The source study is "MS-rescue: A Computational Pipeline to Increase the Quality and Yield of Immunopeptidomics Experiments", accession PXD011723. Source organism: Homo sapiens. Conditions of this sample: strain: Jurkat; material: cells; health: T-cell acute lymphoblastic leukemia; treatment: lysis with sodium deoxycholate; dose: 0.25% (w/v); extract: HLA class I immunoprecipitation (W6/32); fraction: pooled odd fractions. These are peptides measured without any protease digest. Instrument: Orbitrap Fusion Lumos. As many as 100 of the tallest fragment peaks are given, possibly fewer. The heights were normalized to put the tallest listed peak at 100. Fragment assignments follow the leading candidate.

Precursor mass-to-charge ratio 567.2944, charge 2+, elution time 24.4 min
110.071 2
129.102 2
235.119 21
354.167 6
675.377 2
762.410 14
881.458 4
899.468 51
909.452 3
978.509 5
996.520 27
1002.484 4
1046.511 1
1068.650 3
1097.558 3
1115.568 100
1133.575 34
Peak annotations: 110.071 = immonium H; 235.119 = b2; 354.167 = b3-H2O; 675.377 = y7; 762.410 = y8; 881.458 = y9-H2O; 899.468 = y9; 978.509 = y10-H2O; 996.520 = y10; 1002.484 = b10; 1133.575 = precursor
What it could be:
- HPHSGSGRSVL (0.99)
PTMs: none
Elemental formula: C47H76N18O15
Calculated mass: 1132.5738 Da
Intensity explained: 60%
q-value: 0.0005
Measured neutral mass: 1132.574 Da